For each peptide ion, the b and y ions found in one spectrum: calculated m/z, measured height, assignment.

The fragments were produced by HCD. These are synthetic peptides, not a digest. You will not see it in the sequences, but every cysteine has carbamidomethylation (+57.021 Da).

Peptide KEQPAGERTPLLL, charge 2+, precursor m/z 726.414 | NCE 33
132.102=0.054 [y(1)]
245.186=0.167 [y(2)]
258.145=0.166 [b(2)]
358.270=0.004 [y(3)]
386.203=0.426 [b(3)]
448.733=0.014 [b(8)^2]
455.323=0.057 [y(4)]
483.256=0.016 [b(4)]
499.257=0.033 [b(9)^2]
533.816=0.037 [y(10)^2]
547.783=0.022 [b(10)^2]
554.293=0.021 [b(5)]
556.370=0.013 [y(5)]
597.846=0.009 [y(11)^2]
604.325=0.181 [b(11)^2]
611.315=0.009 [b(6)]
660.867=0.155 [b(12)^2]
662.367=0.003 [y(12)^2]
712.472=0.066 [y(6)]
740.357=0.020 [b(7)]
841.514=0.016 [y(7)]
896.458=0.012 [b(8)]
898.536=0.103 [y(8)]
969.573=0.114 [y(9)]
997.506=0.021 [b(9)]
1066.625=1.000 [y(10)]
1194.684=0.112 [y(11)]
1207.643=0.026 [b(11)]
1323.727=0.040 [y(12)]

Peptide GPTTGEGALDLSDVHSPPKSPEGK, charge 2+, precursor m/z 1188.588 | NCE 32
155.081=0.050 [b(2)]
204.134=0.062 [y(2)]
256.129=0.036 [b(3)]
333.177=0.023 [y(3)]
357.177=0.035 [b(4)]
414.198=0.026 [b(5)]
430.230=0.339 [y(4)]
517.262=0.239 [y(5)]
543.241=0.070 [b(6)]
645.357=0.019 [y(6)]
671.299=0.069 [b(8)]
739.386=0.039 [y(14)^2]
742.409=0.110 [y(7)]
784.384=0.040 [b(9)]
839.462=1.000 [y(8)]
853.441=0.017 [y(16)^2]
899.411=0.123 [b(10)]
917.471=0.079 [y(18)^2]
926.494=0.274 [y(9)]
981.992=0.032 [y(19)^2]
1010.503=0.058 [y(20)^2]
1012.495=0.038 [b(11)]
1061.027=0.082 [y(21)^2]
1063.553=0.143 [y(10)]
1087.024=0.047 [b(22)^2]
1099.527=0.017 [b(12)]
1111.550=0.025 [y(22)^2]
1162.621=0.183 [y(11)]
1214.554=0.081 [b(13)]
1277.648=0.047 [y(12)]
1313.622=0.019 [b(14)]
1364.680=0.092 [y(13)]
1450.681=0.103 [b(15)]
1477.765=0.119 [y(14)]
1537.713=0.284 [b(16)]
1592.792=0.104 [y(15)]
1634.766=0.015 [b(17)]
1705.875=0.086 [y(16)]
1776.913=0.022 [y(17)]
1833.934=0.076 [y(18)]
1859.913=0.026 [b(19)]

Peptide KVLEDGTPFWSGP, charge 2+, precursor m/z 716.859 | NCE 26
116.071=0.880 [y(1)]
173.092=1.000 [y(2)]
228.171=0.029 [b(2)]
260.124=0.537 [y(3)]
341.255=0.048 [b(3)]
446.203=0.189 [y(4)]
470.297=0.072 [b(4)]
585.324=0.078 [b(5)]
587.301=0.076 [b(10)^2]
630.817=0.064 [b(11)^2]
642.346=0.046 [b(6)]
690.325=0.359 [y(6)]
743.393=0.390 [b(7)]
791.372=0.018 [y(7)]
840.446=0.021 [b(8)]
848.394=0.022 [y(8)]
987.515=0.440 [b(9)]
1173.594=0.365 [b(10)]
1205.547=0.024 [y(11)]
1260.626=0.266 [b(11)]
1317.647=0.142 [b(12)]

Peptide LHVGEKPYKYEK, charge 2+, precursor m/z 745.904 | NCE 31
147.113=0.071 [y(1)]
251.150=1.000 [b(2)]
276.155=0.071 [y(2)]
350.219=0.412 [b(3)]
407.240=0.030 [b(4)]
439.219=0.149 [y(3)]
526.798=0.021 [b(9)^2]
536.283=0.083 [b(5)]
542.787=0.011 [y(8)^2]
567.314=0.048 [y(4)]
571.298=0.010 [y(9)^2]
608.330=0.035 [b(10)^2]
620.832=0.112 [y(10)^2]
664.378=0.083 [b(6)]
672.851=0.131 [b(11)^2]
689.362=0.362 [y(11)^2]
730.377=0.014 [y(5)]
827.430=0.253 [y(6)]
924.494=0.030 [b(8)]
955.525=0.108 [y(7)]
1052.589=0.048 [b(9)]
1084.567=0.043 [y(8)]
1141.589=0.408 [y(9)]
1215.652=0.040 [b(10)]
1240.657=0.464 [y(10)]
1344.695=0.037 [b(11)]